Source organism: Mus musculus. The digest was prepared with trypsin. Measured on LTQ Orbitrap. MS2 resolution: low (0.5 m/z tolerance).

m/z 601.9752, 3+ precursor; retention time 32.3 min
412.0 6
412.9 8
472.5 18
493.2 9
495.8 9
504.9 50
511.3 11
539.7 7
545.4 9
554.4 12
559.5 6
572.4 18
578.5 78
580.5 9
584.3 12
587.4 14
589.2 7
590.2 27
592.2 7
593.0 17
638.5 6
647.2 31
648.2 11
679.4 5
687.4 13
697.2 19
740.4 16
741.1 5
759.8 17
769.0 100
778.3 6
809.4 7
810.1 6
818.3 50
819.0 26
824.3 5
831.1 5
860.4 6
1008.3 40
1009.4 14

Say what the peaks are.
687.4 is y7, 824.3 is y8 +H, 412.9 is y8(2+), 1008.3 is y10 +PS, 504.9 is y10(2+), 554.4 is y11(2+) +V, 647.2 is y13(2+) +VS, 740.4 is y15(2+) +SV, 818.3 is y17(2+) +VG, 578.5 is y18(3+) +P, 412.0 is b5, 511.3 is b6 +V, 559.5 is b12(2+), 495.8 is y10-H2O(2+), 545.4 is y11-H2O(2+), 809.4 is y17-H2O(2+), 493.2 is b6-H2O, 592.2 is b7-H2O, 679.4 is b8-H2O, 778.3 is b9-H2O, 697.2 is y14(2+) or b8, 759.8 is b17-H2O(2+) or y16-H2O(2+), 769.0 is y16(2+) or b17(2+), 1009.4 is y10+i

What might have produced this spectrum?
APVGSVVSVPSHSSASSDK[Label:13C(6)]
ID confidence: near certain

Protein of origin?
Arf-GAP domain and FG repeat-containing protein 1 (Agfg1, Q8K2K6), residues 355 to 373.

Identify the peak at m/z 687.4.
Peak at m/z 687.4, assigned y7: the last 7 residues (SSASSDK), charge 1+.

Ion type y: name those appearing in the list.
y7, y8, y10, y11, y13, y15, y17 and y18.

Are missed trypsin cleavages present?
None were missed.